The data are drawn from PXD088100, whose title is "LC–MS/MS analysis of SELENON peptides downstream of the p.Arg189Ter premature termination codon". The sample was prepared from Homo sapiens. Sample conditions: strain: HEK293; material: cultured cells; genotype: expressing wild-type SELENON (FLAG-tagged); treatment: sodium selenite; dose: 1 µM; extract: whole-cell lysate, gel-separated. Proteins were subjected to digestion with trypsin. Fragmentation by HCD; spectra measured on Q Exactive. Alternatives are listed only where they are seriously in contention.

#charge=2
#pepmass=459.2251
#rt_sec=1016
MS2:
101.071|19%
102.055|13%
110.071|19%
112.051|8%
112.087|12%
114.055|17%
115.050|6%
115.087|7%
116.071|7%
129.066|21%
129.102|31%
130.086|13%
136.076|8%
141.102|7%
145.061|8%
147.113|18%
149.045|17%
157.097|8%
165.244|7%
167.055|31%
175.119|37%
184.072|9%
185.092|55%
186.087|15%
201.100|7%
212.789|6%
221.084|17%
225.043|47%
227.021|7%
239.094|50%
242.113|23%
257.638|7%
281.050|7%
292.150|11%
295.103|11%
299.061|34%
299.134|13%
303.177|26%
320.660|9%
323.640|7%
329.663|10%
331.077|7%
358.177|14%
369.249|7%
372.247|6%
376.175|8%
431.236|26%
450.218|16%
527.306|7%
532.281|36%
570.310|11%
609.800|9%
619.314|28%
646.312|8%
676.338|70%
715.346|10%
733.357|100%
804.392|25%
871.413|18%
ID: (ac)-AAGGSTQQR (99%)
Modified residues: acetylation on the N-terminus
Monoisotopic mass: 916.4363 Da
Matched intensity: 55%
Bonds covered: 8 of 8
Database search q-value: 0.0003
Protein match: Kinesin-like protein KIF22 (KIF22, Q14807)
Position in protein: 2-10
Observed mass: 916.436 Da
Order taken from the database: none
Identified fragments: 101.07 = Imm-Q, 112.09 = Imm-R-NH3, 114.06 = b1, 115.05 = int. GG, 129.07 = int. AG, 145.06 = int. GS, 157.10 = a2, 175.12 = y1, 185.09 = b2, 186.09 = int. AGG, 242.11 = b3, 257.64 = y4-H2O 2+, 299.13 = b4, 303.18 = y2, 329.66 = y6-H2O 2+, 358.18 = y7-H2O 2+, 431.24 = y3, 450.22 = precursor-H2O 2+, 532.28 = y4, 619.31 = y5, 676.34 = y6, 715.35 = y7-H2O, 733.36 = y7, 804.39 = y8